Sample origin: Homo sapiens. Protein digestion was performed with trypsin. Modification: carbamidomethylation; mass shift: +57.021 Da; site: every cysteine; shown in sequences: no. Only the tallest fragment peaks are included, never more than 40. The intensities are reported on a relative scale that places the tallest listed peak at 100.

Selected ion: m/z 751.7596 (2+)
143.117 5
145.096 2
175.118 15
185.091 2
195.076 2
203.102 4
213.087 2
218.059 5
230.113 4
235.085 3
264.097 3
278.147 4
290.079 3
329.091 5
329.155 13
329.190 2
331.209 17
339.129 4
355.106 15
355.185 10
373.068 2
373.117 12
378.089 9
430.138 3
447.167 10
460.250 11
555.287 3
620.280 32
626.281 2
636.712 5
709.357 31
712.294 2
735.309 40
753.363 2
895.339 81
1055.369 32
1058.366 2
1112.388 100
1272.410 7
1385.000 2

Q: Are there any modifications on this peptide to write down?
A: Yes, the peptide is modified: formylation on K10.

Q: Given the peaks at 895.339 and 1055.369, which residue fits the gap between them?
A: Taking the difference yields 160.030, in agreement with cysteine (C) with carbamidomethylation, residue mass 160.031.

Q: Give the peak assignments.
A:
mz,ion
175.118,y1
203.102,a2
213.087,b2-H2O
218.059,int(CG)
290.079,int(CE)
331.209,y2
373.117,b3-H2O
378.089,int(CGC)
430.138,b4-H2O
460.250,y3
620.280,y4
636.712,y9^2
735.309,y5
895.339,y6
1055.369,y7
1112.388,y8
1272.410,y9

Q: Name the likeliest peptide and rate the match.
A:
1) ETCGCCDCEK[Formyl]R - highly likely, 90%

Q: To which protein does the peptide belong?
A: Collagen alpha-2(VI) chain (COL6A2, P12110), residues 600 to 610.

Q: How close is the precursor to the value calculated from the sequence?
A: Calc. m/z 751.7600, error -0.5 ppm.

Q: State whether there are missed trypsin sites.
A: Count: 0.